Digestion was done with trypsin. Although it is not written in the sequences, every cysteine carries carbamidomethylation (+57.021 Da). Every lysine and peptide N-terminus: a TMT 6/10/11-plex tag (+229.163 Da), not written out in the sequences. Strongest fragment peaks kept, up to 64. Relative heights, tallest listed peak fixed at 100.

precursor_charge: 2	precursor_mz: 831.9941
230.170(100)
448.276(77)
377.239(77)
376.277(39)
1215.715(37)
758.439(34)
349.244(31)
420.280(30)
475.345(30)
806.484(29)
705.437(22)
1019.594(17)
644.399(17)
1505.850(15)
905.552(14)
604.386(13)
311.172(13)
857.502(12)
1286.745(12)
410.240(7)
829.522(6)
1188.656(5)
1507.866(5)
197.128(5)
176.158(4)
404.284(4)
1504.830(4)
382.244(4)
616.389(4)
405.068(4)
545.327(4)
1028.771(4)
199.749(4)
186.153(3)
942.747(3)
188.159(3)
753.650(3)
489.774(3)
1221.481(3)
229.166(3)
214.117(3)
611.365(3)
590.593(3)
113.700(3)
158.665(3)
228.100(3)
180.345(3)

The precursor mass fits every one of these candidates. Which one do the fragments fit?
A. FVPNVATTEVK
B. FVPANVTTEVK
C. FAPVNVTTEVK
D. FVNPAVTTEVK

Result: C, FAPVNVTTEVK. The b and y ion matches total 9 for A, 13 for B, 16 for C and 11 for D.

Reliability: 99%
Assignments:
197.128 → int PV
214.117 → int VN
230.170 → whole tag
311.172 → int PVN
349.244 → a1
376.277 → y1
377.239 → b1
410.240 → int PVNV
420.280 → a2
448.276 → b2
475.345 → y2
545.327 → b3
604.386 → y3
644.399 → b4
705.437 → y4
758.439 → b5
806.484 → y5
857.502 → b6
905.552 → y6
1019.594 → y7
1188.656 → b9
1215.715 → y9
1286.745 → y10